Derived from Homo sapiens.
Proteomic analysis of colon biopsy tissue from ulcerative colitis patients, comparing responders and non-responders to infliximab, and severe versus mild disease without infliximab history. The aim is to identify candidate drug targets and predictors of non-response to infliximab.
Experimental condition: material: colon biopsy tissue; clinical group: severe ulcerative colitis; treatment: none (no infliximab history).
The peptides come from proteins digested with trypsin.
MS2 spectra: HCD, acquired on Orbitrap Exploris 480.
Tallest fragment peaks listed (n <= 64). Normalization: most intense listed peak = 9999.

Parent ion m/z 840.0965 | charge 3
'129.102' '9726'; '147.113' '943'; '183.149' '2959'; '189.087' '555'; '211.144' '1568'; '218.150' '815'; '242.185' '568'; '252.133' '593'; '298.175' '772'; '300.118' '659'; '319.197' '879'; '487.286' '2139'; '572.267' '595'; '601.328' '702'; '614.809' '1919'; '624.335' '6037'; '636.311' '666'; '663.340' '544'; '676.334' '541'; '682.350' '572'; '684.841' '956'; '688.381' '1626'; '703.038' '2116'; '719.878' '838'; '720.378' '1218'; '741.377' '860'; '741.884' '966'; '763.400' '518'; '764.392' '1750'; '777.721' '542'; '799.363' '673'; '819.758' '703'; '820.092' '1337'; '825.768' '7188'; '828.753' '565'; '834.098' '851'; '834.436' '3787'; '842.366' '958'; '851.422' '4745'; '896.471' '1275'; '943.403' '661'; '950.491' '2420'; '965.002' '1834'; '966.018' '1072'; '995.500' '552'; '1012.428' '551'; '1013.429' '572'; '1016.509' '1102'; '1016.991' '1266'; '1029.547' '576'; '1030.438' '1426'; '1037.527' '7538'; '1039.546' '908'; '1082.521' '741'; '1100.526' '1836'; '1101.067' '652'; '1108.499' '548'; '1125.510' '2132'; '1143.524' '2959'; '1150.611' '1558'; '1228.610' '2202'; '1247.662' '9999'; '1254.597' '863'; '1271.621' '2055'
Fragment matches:
147.113  y1
218.150  y2
319.197  y3
487.286  y5
601.328  y6
764.392  y7
851.422  y8
950.491  y9
1037.527  y10
1150.611  y11
1247.662  y12
624.335  y12^2
688.381  y13^2
896.471  y17^2
965.002  y18^2
1101.067  y20^2
189.087  b2
842.366  b7
943.403  b8
1030.438  b9
1143.524  b10
572.267  b10^2
1271.621  b11
636.311  b11^2
684.841  b12^2
741.377  b13^2
834.436  b15^2
1016.509  b18^2
129.102  y1-H2O
300.118  b3-H2O
1012.428  b9-H2O
1013.429  b9-NH3
1125.510  b10-H2O
1254.597  b11-NH3
676.334  b12-NH3^2
834.098  precursor-H2O^3
183.149  int. PI-CO
211.144  int. PI
242.185  int. LK
298.175  int. PIS
741.884  b13^2 M+1
Interpretation: TSETK[Carbamyl]HDTSLKPISVSYNPATAK [90%]
PTMs: carbamylation on K5
Elemental formula: C108H176N30O39
Theoretical neutral mass: 2517.2711 Da
Explained intensity: 74%
Backbone bonds with an ion: 19 of 22
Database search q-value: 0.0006
Organism: Homo sapiens
Observed mass: 2517.268 Da
Order not fixed by the main ion series: T1-S2, T4-K5, P19-A20